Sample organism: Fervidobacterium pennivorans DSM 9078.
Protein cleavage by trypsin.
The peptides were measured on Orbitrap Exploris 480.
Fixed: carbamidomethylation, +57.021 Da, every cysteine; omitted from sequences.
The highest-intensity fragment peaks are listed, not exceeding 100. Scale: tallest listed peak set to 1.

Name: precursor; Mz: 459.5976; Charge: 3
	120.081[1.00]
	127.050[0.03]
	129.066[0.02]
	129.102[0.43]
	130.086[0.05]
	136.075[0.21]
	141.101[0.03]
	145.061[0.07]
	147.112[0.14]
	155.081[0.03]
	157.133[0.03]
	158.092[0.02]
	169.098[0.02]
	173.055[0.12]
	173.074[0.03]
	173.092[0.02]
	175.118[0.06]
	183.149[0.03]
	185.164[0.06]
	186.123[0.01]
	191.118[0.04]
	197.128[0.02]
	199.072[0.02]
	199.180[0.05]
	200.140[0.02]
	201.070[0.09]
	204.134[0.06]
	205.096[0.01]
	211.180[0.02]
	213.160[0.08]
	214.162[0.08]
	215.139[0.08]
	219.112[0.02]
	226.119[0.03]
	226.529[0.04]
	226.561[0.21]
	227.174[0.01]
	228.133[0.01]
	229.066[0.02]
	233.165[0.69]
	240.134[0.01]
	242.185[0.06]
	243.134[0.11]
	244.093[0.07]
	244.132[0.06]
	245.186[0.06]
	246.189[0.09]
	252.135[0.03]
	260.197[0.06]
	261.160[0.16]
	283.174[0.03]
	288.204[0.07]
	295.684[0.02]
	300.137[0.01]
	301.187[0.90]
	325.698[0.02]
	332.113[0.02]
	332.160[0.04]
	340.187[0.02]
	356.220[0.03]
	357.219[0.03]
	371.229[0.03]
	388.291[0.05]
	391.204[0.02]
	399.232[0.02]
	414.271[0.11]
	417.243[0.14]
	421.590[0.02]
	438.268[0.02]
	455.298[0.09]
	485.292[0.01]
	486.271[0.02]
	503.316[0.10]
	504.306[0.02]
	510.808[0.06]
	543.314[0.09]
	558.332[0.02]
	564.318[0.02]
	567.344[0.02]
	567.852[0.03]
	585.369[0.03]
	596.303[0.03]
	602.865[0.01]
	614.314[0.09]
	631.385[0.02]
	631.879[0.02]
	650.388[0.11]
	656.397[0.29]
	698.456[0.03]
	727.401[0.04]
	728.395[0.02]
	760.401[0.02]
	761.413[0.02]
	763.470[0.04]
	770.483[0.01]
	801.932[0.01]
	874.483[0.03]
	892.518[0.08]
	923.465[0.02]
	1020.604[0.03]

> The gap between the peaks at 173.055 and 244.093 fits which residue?
Between the peaks lies a gap of 71.038, matching alanine (A), for which the residue mass is 71.037.

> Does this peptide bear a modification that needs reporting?
Modifications to report: none.

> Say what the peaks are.
y1 +K at 147.112, y2 +L at 260.197, y3 +K at 388.291, y4 +D at 503.316, y5 +F at 650.388, y5^2 at 325.698, y6 +I at 763.470, y7 +E at 892.518, y8 +K at 1020.604, y8^2 at 510.808, y9^2 +L at 567.344, y10^2 +A at 602.865, y11^2 +G at 631.385, b2 +DG at 173.055, b3 +A at 244.093, b6 +LKE at 614.314, b7 +I at 727.401, y1-18 at 129.102, y1-17 at 130.086, y2-18 at 242.185, b6-18 at 596.303, a2 at 145.061, int LKE at 371.229, imm. F at 120.081

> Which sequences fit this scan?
{"DGALKEIFDKLK": 0.99}